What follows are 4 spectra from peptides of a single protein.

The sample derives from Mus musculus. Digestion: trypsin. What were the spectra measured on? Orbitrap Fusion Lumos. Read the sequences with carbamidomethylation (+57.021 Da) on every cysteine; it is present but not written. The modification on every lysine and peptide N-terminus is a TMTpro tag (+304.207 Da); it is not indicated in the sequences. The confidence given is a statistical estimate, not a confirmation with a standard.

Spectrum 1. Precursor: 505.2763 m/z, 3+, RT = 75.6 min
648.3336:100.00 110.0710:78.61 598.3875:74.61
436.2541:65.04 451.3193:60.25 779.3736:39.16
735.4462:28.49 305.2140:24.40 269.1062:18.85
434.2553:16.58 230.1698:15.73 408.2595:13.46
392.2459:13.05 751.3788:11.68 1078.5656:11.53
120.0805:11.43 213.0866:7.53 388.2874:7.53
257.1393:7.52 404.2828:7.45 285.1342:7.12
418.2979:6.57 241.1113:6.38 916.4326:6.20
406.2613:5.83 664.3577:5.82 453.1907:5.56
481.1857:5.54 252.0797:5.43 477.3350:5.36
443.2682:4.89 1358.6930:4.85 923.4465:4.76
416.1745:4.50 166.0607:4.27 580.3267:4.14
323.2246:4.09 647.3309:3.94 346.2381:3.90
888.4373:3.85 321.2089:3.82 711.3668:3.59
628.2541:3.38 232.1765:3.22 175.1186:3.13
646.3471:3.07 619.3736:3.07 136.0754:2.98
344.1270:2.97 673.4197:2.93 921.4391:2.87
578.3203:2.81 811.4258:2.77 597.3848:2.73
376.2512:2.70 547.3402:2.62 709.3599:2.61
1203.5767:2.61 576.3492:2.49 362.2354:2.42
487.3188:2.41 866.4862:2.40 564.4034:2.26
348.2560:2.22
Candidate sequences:
1. MPDMHFK	almost certain, 99%
Labelled peaks: 110.0710 imm. H, 120.0805 imm. F, 213.0866 int. PD, 241.1113 int. MH-CO, 257.1393 int. HF-CO, 269.1062 int. MH, 285.1342 int. HF, 305.2140 cleaved tag, 344.1270 int. PDM, 408.2595 a1, 416.1745 int. MHF, 436.2541 b1, 451.3193 y1, 481.1857 int. PDMH, 598.3875 y2, 628.2541 int. PDMHF, 648.3336 b3, 735.4462 y3, 751.3788 a4, 779.3736 b4, 866.4862 y4, 888.4373 a5, 916.4326 b5, 1078.5656 y6

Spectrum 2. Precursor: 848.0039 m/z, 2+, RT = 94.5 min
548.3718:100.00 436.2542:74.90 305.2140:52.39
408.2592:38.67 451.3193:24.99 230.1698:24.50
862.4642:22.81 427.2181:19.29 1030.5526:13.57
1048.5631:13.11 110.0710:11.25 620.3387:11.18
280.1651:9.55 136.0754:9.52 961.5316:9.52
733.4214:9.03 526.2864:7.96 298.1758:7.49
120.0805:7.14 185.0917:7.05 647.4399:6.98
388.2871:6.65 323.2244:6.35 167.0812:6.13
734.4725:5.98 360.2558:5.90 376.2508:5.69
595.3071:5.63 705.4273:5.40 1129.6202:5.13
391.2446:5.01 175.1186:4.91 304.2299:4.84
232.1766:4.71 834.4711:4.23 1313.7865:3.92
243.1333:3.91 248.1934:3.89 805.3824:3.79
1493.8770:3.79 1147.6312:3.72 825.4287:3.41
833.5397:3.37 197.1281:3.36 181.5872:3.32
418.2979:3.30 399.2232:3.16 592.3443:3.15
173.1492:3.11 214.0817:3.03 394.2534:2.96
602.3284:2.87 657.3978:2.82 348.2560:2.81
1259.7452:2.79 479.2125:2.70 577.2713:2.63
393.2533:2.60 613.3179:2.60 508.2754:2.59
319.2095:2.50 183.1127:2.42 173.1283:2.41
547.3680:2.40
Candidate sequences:
1. MPSLEVSVPK	almost certain, 99%
Labelled peaks: 167.0812 int. PS-H2O, 185.0917 int. PS, 197.1281 int. VP, 243.1333 int. LE, 280.1651 int. PSL-H2O, 298.1758 int. PSL, 305.2140 cleaved tag, 408.2592 a1, 427.2181 int. PSLE, 436.2542 b1, 451.3193 y1, 526.2864 int. PSLEV, 548.3718 y2, 592.3443 a3, 602.3284 b3-H2O, 613.3179 int. PSLEVS, 620.3387 b3, 647.4399 y3, 705.4273 a4, 733.4214 b4, 734.4725 y4, 833.5397 y5, 834.4711 a5, 862.4642 b5, 961.5316 b6, 1030.5526 b7-H2O, 1048.5631 b7, 1129.6202 b8-H2O, 1147.6312 b8, 1259.7452 y9

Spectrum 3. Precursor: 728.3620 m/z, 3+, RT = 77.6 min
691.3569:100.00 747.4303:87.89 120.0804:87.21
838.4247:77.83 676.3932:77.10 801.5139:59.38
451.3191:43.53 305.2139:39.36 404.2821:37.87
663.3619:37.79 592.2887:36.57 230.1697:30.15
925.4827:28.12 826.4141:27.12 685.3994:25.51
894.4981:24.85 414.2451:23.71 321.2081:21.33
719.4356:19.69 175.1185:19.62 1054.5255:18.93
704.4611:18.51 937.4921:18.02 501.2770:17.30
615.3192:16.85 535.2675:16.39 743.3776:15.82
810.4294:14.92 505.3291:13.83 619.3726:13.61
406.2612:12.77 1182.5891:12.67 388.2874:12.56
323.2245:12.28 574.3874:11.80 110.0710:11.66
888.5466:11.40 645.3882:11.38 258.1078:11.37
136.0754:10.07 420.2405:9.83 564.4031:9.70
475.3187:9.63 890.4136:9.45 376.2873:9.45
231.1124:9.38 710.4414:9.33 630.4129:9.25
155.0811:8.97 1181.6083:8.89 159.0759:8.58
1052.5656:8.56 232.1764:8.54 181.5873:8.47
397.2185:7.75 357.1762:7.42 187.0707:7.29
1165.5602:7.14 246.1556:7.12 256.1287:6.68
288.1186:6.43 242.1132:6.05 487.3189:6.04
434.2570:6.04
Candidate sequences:
1. DDGVFVQEVM[+15.9949]QNSPAAR	almost certain, 99%
Labelled peaks: 120.0804 imm. F, 175.1185 y1, 246.1556 y2, 256.1287 int. SPA, 305.2139 cleaved tag, 357.1762 int. VQE, 397.2185 y4-NH3, 414.2451 y4, 420.2405 b1, 501.2770 y5, 535.2675 b2, 592.2887 b3, 615.3192 y6, 663.3619 a4, 691.3569 b4, 743.3776 y7, 810.4294 a5, 826.4141 y8-CH4SO, 838.4247 b5, 890.4136 y8, 925.4827 y9-CH4SO, 937.4921 b6, 1054.5255 y10-CH4SO, 1182.5891 y11-CH4SO

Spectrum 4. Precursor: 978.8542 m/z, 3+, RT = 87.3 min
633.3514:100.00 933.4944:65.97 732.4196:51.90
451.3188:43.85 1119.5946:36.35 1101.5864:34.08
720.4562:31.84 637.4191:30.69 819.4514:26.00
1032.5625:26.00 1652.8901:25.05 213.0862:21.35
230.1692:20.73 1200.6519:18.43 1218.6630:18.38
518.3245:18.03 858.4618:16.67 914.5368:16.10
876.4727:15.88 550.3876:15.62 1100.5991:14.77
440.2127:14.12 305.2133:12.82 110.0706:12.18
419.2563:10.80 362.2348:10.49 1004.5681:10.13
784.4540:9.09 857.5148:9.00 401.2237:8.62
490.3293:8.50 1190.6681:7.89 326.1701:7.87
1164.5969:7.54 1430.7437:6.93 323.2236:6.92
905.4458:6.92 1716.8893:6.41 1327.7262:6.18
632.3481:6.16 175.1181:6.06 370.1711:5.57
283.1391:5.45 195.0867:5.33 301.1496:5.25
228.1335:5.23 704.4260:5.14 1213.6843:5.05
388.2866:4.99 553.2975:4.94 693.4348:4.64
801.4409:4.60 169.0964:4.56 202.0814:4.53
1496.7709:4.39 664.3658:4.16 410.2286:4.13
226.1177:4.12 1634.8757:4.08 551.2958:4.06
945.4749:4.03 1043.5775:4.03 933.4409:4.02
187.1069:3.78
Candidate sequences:
1. GGVDVSGGVSVPDINLGEGHM[+15.9949]SVK	almost certain, 99%
Labelled peaks: 110.0706 imm. H, 169.0964 int. VS-H2O, 187.1069 int. VS, 195.0867 int. GH, 202.0814 int. SGG, 213.0862 int. PD, 228.1335 int. IN, 301.1496 int. VSGG, 305.2133 cleaved tag, 326.1701 int. PDI, 362.2348 b1, 419.2563 b2, 440.2127 int. PDIN, 451.3188 y1, 490.3293 a3, 518.3245 b3, 550.3876 y2, 553.2975 int. PDINL, 633.3514 b4, 637.4191 y3, 704.4260 a5, 720.4562 y4-CH4SO, 732.4196 b5, 784.4540 y4, 801.4409 b6-H2O, 819.4514 b6, 857.5148 y5-CH4SO, 858.4618 b7-H2O, 876.4727 b7, 914.5368 y6-CH4SO, 933.4944 b8, 1004.5681 a9, 1032.5625 b9, 1043.5775 y7-CH4SO, 1100.5991 y8-CH4SO, 1101.5864 b10-H2O, 1119.5946 b10, 1164.5969 y8, 1190.6681 a11, 1200.6519 b11-H2O, 1213.6843 y9-CH4SO, 1218.6630 b11, 1327.7262 y10-CH4SO, 1430.7437 b13, 1652.8901 y13-CH4SO, 1716.8893 y13

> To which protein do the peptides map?
AHNAK nucleoprotein (Ahnak, E9Q616).